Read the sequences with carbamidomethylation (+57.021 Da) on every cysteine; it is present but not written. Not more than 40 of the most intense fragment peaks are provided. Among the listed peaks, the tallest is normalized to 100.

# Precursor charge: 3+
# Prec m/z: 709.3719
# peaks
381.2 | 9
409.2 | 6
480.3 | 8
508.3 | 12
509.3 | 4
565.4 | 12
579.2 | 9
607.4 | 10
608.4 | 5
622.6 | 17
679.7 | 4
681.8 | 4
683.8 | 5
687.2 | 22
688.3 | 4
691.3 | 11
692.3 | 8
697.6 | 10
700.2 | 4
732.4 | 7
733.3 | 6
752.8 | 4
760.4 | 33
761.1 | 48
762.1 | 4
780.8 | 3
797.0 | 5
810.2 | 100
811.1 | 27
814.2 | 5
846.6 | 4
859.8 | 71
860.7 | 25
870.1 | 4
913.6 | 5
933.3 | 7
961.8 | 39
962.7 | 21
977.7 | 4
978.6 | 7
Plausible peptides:
* GFGFVVFESPEVADKVVATK (0.90)
PTMs: none
Formula: C100H152N22O29
Theoretical neutral mass: 2125.1096 Da
Error: -7.4 ppm
Source protein: RRM domain-containing protein (CHLRE_07g330300v5, A0A2K3DJU4)
Position in protein: 55-74
Observed mass: 2125.094 Da
Peak identities: {"579.2": "y11++", "687.2": "y13++", "810.2": "y15++", "859.8": "y16++", "961.8": "y18++", "409.2": "b4", "508.3": "b5", "607.4": "b6", "683.8": "b13++", "913.6": "y9-NH3", "732.4": "b14-H2O++", "480.3": "a5", "381.2": "a4 or y7++", "622.6": "y12++ or y17+++", "760.4": "y7 or y14++", "509.3": "b5 13C", "608.4": "b6 13C"}

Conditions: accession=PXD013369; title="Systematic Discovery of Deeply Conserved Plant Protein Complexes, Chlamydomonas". The specimen is from Chlamydomonas reinhardtii. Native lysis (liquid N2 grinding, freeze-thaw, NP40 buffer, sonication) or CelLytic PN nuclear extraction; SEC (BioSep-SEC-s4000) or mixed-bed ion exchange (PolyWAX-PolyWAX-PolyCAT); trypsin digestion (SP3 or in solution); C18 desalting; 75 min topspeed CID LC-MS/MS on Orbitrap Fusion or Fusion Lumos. Sample details: run type: fraction series; strain: UTEX 2337 (cell wall-less); material: whole cells; extract: nuclear extract (CelLytic PN kit); method: size exclusion fractionation (BioSep-SEC-s4000), Orbitrap Fusion; fraction: 34. Proteins were subjected to digestion with trypsin. Expect fragment mass errors of up to 0.5 m/z.